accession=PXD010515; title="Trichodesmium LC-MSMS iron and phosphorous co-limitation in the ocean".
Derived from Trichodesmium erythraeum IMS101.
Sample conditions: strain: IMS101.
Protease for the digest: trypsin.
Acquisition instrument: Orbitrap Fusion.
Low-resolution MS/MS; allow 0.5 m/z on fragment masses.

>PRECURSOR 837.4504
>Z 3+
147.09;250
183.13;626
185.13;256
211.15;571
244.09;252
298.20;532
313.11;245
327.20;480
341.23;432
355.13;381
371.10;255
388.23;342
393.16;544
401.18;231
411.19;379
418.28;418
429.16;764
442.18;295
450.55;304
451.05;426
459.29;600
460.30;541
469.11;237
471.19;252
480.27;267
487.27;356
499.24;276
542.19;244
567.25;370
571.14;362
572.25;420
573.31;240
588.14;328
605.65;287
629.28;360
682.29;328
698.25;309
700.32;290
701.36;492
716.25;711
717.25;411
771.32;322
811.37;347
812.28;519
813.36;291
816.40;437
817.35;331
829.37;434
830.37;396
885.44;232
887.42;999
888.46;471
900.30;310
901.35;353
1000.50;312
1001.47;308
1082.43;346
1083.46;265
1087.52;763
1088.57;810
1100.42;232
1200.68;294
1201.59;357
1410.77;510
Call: QDQDTQIALSPLISLADEIAQIK (prob. 99%)
Share of listed intensity explained: 44%
Cleavages seen: 17 of 22
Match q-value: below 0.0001
Organism: Trichodesmium erythraeum
Identified fragments:
887.42: y8
1087.52: y10
716.25: b6
459.29: y4
812.28: b15^2 or b7-NH3
1410.77: y13
701.36: y6
888.46: y8 13C
816.40: y7
829.37: b7
572.25: y5
717.25: b6 13C
571.14: b5-NH3
487.27: b4
1082.43: b10-H2O
388.23: y3
588.14: b5
1000.50: y9
900.30: b8
698.25: b6-H2O
442.18: y4-NH3
1200.68: y11
371.10: y3-NH3
244.09: b2
147.09: y1
469.11: b4-H2O
1100.42: b10